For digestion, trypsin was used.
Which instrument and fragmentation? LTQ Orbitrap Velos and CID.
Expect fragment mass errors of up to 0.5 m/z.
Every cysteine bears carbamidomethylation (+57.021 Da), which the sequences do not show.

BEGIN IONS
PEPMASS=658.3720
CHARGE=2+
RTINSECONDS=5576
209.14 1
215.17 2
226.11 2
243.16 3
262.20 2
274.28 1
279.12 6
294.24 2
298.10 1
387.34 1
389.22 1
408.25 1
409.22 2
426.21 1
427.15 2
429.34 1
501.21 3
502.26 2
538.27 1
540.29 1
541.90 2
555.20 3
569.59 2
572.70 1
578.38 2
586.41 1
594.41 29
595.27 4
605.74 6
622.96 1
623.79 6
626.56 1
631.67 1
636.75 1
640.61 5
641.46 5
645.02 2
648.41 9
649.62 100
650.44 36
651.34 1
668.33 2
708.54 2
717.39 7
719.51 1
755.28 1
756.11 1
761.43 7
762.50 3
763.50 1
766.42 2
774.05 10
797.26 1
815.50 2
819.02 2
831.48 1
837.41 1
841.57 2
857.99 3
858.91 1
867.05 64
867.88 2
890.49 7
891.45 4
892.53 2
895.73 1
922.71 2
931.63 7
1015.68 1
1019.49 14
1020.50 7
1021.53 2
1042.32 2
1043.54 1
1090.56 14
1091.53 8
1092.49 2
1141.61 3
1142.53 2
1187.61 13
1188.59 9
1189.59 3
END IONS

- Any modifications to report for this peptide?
  Modifications to report: none.

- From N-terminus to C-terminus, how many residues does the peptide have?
  11 residues.

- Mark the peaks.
  501.21  y4
648.41  y5 +F
761.43  y6 +L
890.49  y7 +E
1019.49  y8 +E
1090.56  y9 +A
1187.61  y10 +P
594.41  y10++
555.20  b5
668.33  b6 +L
1141.61  b10
279.12  b3-H2O
649.62  precursor-H2O++
762.50  y6 M+1
891.45  y7 M+1
1020.50  y8 M+1
1091.53  y9 M+1
1142.53  b10 M+1
1188.59  y10 M+1

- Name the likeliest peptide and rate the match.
  1. KPAEELFNLVR | 99%

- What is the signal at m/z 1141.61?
  m/z 1141.61 is due to b10, that is, the first 10 residues (KPAEELFNLV), charge 1+.

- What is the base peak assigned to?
  The ion precursor-H2O++ gives the peak at m/z 649.62; it corresponds to the whole peptide after loss of water.